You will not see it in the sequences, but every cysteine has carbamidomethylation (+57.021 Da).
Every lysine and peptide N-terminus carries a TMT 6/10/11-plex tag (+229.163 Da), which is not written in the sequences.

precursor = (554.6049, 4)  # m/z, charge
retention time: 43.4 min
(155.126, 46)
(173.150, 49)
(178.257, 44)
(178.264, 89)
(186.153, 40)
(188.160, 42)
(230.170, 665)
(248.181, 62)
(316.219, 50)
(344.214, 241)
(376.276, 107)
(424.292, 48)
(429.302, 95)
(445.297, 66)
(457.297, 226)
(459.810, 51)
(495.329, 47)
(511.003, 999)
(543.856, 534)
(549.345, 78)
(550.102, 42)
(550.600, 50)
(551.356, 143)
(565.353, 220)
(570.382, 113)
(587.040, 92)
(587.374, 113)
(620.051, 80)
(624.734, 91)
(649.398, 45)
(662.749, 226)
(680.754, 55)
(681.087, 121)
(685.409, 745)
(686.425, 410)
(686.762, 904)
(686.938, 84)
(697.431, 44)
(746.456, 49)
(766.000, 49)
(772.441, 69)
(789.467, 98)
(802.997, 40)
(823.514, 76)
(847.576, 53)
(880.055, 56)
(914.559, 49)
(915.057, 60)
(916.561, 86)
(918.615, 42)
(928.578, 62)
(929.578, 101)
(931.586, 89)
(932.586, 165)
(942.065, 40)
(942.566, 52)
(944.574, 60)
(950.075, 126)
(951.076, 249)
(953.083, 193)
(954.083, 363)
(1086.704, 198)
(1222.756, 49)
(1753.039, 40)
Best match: NILDSKPAANKK
Match probability: 0.99
Mods: only the fixed ones
Molecular formula: C88[13C]16H179N21[15N]4O26
Theoretical neutral mass: 2214.3871 Da
Error: +1.5 ppm
Matched intensity: 54%
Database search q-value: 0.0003
Measured neutral mass: 2214.390 Da
Peak annotations: y8 3+ 511.00, b4 685.41, tag ion 230.17, y6 2+ 543.86, b1 344.21, b2 457.30, b6 2+ 565.35, y6 1086.70, b3 570.38, y10 3+ isotope 587.37, y1 376.28, a2 429.30, y10 3+ 587.04, y11 3+ 624.73, y9 3+ 549.35, y9 2+ 823.51, b5 772.44, int SK 445.30, y10 2+ 880.06, y3 847.58, y4 2+ 459.81, a1 316.22, y8 2+ 766.00, y3 2+ 424.29, y5 2+ 495.33, b8 2+ 649.40, y4 918.62, precursor-H2O 4+ 550.10

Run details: Sample from Cricetulus griseus. Sample details: tmt channels: CHO-K1-IgG cells, CHL-YN-IgG cells, lung tissue (triplicates); fraction: 23. Enzymatic digestion was performed using trypsin. Instrument used: Orbitrap Fusion Lumos. Fragmentation used: HCD.